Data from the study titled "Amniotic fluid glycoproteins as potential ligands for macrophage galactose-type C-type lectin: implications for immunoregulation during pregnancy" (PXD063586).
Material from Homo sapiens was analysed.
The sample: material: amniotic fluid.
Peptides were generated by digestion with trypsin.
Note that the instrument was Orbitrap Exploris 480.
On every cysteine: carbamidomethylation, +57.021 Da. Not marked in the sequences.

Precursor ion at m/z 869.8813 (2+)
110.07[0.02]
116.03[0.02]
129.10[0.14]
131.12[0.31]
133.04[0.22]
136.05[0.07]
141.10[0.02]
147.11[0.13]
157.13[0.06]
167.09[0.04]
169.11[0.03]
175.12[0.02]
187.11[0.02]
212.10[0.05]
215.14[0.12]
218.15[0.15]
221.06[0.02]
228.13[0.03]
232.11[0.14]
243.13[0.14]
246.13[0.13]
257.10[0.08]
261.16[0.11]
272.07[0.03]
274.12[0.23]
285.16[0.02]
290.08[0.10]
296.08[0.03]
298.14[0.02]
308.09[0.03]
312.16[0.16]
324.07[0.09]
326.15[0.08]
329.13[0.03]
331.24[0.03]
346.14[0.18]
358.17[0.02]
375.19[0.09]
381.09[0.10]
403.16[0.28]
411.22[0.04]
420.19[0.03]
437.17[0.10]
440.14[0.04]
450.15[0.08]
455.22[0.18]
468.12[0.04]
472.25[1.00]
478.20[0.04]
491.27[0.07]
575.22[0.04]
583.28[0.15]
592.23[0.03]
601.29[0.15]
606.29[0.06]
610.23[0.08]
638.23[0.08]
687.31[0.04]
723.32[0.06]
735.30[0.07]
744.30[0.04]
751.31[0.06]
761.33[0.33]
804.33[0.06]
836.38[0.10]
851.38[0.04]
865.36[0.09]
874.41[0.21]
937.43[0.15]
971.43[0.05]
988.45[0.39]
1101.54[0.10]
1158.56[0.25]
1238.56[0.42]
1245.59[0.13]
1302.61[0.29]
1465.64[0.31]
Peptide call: LCM(diox)GSGLNLCEPNNK [probable, 90%]
Monoisotopic mass: 1737.7484 Da | Protein match: Serotransferrin (TF, P02787) | Organism: Homo sapiens
What each peak is: 261.16 = y2; 375.19 = y3; 472.25 = y4; 601.29 = y5; 761.33 = y6; 874.41 = y7; 988.45 = y8; 1101.54 = y9; 1158.56 = y10; 1245.59 = y11; 1302.61 = y12; 1465.64 = y13; 274.12 = b2; 638.23 = b6; 751.31 = b7; 358.17 = y3-NH3; 455.22 = y4-NH3; 583.28 = y5-H2O; 744.30 = y6-NH3; 971.43 = y8-NH3; 804.33 = y14-H2O^2; 246.13 = a2; 610.23 = a6; 723.32 = a7; 212.10 = internal PN; 221.06 = internal M(diox)G; 272.07 = internal CE-H2O; 285.16 = internal GLN; 290.08 = internal CE; 308.09 = internal M(diox)GS; 324.07 = internal CM(diox); 326.15 = internal PNN; 381.09 = internal CM(diox)G; 403.16 = internal LCE; 468.12 = internal CM(diox)GS; 133.04 = imm(C(cam))